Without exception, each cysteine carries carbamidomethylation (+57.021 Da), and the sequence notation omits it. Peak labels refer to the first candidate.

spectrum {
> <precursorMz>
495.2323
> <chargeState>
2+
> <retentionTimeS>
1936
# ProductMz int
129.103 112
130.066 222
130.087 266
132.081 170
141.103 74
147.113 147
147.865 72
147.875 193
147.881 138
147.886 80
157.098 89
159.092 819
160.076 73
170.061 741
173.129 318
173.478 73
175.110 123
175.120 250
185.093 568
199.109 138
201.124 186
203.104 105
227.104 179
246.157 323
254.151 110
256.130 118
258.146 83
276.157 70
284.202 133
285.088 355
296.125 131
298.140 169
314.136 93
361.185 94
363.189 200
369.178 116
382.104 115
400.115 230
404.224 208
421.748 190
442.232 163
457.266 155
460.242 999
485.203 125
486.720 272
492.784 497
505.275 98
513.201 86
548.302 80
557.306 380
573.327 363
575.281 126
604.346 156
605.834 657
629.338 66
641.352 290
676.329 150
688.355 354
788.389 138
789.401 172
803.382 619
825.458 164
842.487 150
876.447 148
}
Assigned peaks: 129.103 [y1-H2O], 130.087 [y1-NH3], 147.113 [y1], 159.092 [imm(W)], 258.146 [y2-H2O], 276.157 [y2], 296.125 [int(PSE-H2O)], 314.136 [int(PSE)], 363.189 [y3], 442.232 [y4-H2O], 460.242 [y4], 486.720 [precursor-NH3 2+], 573.327 [y5], 688.355 [y6], 803.382 [y7]
Matches: {"WDDLPSEK": "99%"}
PTMs: none
Molecular formula: C44H64N10O16
Calculated monoisotopic mass: 988.4502 Da
Precursor mass error: -0.1 ppm
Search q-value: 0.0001
Taxon: Nitratidesulfovibrio vulgaris
Residues the ladder does not order: none

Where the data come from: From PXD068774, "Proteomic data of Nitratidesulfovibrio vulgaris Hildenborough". The analysed material came from Nitratidesulfovibrio vulgaris str. Hildenborough. Sample conditions: strain: Hildenborough DSM 644; material: whole cell pellet; treatment: no sulfamethoxazole; dose: 0 µM; medium: hydrogen, acetate, sulfate; time: day 31, late stationary phase; extract: tryptic digest of crude extract. Cleaved with trypsin. Mass spectrometer Orbitrap Fusion, fragmentation HCD.